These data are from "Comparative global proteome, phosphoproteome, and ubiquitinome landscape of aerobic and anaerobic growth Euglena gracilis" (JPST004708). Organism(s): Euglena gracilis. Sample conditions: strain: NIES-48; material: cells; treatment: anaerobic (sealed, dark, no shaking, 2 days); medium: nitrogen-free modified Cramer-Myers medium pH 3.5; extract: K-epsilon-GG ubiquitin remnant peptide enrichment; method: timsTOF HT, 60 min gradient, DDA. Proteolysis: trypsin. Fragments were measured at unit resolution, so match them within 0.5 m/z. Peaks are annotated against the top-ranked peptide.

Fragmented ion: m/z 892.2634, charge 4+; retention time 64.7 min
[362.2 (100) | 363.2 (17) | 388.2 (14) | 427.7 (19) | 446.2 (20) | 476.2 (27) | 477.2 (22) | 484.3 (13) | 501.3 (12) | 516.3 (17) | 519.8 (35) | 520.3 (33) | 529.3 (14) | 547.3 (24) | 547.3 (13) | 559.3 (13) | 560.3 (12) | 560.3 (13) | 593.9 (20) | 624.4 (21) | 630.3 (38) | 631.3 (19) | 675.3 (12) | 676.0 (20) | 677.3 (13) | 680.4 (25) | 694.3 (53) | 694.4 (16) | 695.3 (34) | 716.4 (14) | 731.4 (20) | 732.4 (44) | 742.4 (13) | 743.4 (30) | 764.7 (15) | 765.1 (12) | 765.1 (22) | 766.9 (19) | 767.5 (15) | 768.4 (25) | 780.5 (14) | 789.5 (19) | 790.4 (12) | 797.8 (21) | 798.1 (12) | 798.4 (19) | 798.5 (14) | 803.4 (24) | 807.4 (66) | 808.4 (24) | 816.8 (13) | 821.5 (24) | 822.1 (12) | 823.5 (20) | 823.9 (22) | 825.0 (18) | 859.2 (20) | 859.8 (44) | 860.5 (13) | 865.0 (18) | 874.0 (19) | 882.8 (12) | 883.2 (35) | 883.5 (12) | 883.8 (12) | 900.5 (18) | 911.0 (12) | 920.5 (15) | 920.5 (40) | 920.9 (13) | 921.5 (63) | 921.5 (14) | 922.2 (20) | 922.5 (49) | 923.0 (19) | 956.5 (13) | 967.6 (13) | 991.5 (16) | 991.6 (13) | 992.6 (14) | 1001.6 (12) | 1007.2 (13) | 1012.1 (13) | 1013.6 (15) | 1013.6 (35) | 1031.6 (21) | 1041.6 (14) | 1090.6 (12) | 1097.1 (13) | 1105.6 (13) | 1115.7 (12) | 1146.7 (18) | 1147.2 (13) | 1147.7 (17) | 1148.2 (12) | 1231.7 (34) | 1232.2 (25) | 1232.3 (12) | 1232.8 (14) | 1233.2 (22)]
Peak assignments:
362.2,y3 +PFV
476.2,y4 +N
547.3,y5 +A
694.3,y6 +F
807.4,y7 +I
920.5,y8 +I
991.5,y9 +A
767.5,b7
427.7,b8 2+ +S
967.6,b9 +L
484.3,b9 2+
519.8,b10 2+ +A
731.4,b13 2+ +FM[Oxidation]E
766.9,b14 2+ +A
823.5,b15 2+ +L
874.0,b16 2+ +T
1012.1,b18 2+ +IY
1097.1,b20 2+ +GL
1146.7,b21 2+ +V
1231.7,b23 2+ +VA
529.3,y5-H2O
677.3,y6-NH3
921.5,b17-H2O 2+
363.2,y3 iso1
808.4,y7 iso1
Match: IRGTLLLSLAFM[Oxidation]EALTIYGLVVALAIIFANPFV
Assignment confidence: confident, 99%
Close rivals: n/a
Modifications: oxidation on M12; Formula: C172H277N37O42S; Monoisotopic mass: 3565.0398 Da; Error: -4.3 ppm; Backbone bonds with an ion: 19 of 32; Protein: ATP synthase subunit c, chloroplastic (atpH, P10603); Location: 49-81; Residues whose order the peaks leave open: I1-L7, F11-E13, I17-Y18, G19-L20, V22-A23, P31-V33